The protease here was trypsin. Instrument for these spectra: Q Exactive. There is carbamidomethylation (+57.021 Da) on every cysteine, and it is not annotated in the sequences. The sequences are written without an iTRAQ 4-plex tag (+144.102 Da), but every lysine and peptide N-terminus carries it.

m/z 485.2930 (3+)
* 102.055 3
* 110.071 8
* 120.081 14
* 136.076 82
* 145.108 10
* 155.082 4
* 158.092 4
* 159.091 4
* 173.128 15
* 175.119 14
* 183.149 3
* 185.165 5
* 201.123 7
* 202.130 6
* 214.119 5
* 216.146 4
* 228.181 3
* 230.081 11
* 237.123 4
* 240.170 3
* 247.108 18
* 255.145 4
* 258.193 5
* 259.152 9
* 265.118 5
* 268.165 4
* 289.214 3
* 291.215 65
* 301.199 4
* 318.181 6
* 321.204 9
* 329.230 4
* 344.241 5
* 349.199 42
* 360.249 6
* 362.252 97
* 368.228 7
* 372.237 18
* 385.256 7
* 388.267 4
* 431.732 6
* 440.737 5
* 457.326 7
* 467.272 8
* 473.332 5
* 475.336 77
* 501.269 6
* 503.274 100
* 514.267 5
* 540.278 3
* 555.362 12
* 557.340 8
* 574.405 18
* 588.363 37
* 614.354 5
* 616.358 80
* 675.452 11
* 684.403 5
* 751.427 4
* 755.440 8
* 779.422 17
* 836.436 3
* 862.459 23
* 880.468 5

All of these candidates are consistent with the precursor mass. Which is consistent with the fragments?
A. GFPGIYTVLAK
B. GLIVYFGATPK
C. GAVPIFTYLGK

Answer: A
Match counts for b and y ions: 11 for A, 3 for B and 3 for C.

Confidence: 0.99
Interpreted peaks: y1 = 291.22, y2 = 362.25, y3 = 475.34, y4 = 574.41, y5 = 675.45, b1 = 202.13, b2 = 349.20, b4 = 503.27, b5 = 616.36, b6 = 779.42, b7 = 880.47, y2-H2O = 344.24, y3-H2O = 457.33, b7-H2O = 862.46, a2 = 321.20, a5 = 588.36, a6 = 751.43, int. PG = 155.08, int. TV-CO = 173.13, int. TV = 201.12, int. YT-CO = 237.12, int. YT-H2O = 247.11, int. YT = 265.12, int. PGI = 268.17, Imm-F = 120.08, Imm-Y = 136.08, intact tag = 145.11